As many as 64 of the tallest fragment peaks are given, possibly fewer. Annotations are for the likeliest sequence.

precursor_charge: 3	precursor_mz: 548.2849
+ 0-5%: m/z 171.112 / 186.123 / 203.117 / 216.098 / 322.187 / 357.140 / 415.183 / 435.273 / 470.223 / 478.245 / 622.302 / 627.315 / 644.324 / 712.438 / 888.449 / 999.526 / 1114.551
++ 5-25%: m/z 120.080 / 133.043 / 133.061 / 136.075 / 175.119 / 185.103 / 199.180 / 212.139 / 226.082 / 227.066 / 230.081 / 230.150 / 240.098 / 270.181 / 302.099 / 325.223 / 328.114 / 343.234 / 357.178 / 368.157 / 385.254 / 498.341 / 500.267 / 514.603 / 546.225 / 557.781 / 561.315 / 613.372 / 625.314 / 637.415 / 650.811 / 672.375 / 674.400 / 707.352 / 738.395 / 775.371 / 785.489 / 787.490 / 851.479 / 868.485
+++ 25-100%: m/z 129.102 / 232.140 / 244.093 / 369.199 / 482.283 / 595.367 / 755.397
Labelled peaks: [(175.119, "y1 +R"), (232.140, "y2 +G"), (369.199, "y3 +H"), (185.103, "y3^2+"), (482.283, "y4 +L"), (595.367, "y5 +L"), (755.397, "y6 +C(+57.02)"), (868.485, "y7 +L"), (999.526, "y8 +M"), (500.267, "y8^2+"), (1114.551, "y9 +D"), (557.781, "y9^2+"), (622.302, "y10^2+ +E"), (650.811, "y11^2+ +G"), (707.352, "y12^2+ +L"), (514.603, "y13^3+ +K"), (230.150, "b2 +TK"), (343.234, "b3 +L"), (644.324, "b6 +GED"), (775.371, "b7 +M"), (888.449, "b8 +L"), (212.139, "b2-H2O"), (325.223, "b3-H2O"), (171.112, "internal LG"), (302.099, "internal GED"), (415.183, "internal LGED"), (133.043, "imm(C(cam))")]
Proposed sequence: TKLGEDMLC(+57.02)LLHGR
Reliability: almost certain
Modified residues: carbamidomethylation on C9
Formula: C69H119N21O21S2
Theoretical neutral mass: 1641.8331 Da
Precursor error: -0.1 ppm
Cleavages seen: 13 of 13
Order not fixed by the main ion series: none

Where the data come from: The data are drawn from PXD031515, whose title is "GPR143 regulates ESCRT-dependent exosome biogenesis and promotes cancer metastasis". The sample was sourced from Homo sapiens. Data were collected on Q Exactive.